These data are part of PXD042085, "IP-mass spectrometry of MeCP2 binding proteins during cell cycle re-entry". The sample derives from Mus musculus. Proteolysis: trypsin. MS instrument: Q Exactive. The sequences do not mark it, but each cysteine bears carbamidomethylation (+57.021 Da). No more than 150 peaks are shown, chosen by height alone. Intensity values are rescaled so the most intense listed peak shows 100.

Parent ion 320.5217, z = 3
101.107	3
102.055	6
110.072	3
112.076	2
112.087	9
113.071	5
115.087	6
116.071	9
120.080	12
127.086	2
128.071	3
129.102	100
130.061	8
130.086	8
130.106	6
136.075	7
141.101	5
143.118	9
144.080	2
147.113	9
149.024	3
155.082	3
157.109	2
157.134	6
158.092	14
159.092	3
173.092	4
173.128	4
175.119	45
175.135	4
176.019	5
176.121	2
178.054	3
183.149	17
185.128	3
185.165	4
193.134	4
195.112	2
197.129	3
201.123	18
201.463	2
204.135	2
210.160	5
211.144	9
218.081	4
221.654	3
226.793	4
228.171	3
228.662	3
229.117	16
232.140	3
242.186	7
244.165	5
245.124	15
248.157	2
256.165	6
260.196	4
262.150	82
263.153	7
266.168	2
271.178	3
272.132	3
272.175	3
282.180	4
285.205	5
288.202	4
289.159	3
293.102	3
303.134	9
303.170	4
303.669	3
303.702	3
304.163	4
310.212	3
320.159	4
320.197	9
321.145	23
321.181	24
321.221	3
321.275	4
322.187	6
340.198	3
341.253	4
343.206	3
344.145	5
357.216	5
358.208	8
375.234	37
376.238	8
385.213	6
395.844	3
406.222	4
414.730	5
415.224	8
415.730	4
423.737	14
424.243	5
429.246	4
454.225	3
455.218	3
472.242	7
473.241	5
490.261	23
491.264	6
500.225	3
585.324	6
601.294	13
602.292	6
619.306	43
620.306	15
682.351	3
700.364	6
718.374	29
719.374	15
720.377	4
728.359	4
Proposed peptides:
1. IKVEDLSR (99%)
PTMs: none
Formula: C41H74N12O14
Error: -1.5 ppm
Backbone bonds with an ion: 7 of 7
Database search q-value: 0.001
Protein: rRNA methyltransferase 3, mitochondrial (Mrm3, Q5ND52)
Residues: 406-413
Species: Mus musculus
Precursor neutral mass: 958.543 Da
Residues the ladder does not order: none
Fragment matches: 262.15: y(2) | 175.12: y(1) | 619.31: y(5) | 375.23: y(3) | 718.37: y(6) | 490.26: y(4) | 201.12: LS internal | 229.12: VE internal | 719.37: y(6) iso1 | 620.31: y(5) iso1 | 245.12: y(2)-NH3 | 158.09: y(1)-NH3 | 423.74: y(7)++ | 601.29: y(5)-H2O | 112.09: R-NH3 immonium | 415.22: y(7)-NH3++ | 376.24: y(3) iso1 | 358.21: y(3)-NH3 | 472.24: KVED internal | 242.19: b(2) | 263.15: y(2) iso1 | 491.26: y(4) iso1 | 700.36: y(6)-H2O | 102.06: E immonium | 602.29: y(5)-H2O iso1 | 585.32: b(5) | 344.15: VED internal | 414.73: y(7)-H2O++ | 720.38: y(6) iso2 | 173.13: LS-CO internal | 415.73: y(7)-NH3++ iso1 | 341.25: b(3) | 101.11: K immonium | 228.17: KV internal | 176.12: y(1) iso1 | 157.11: y(1)-H2O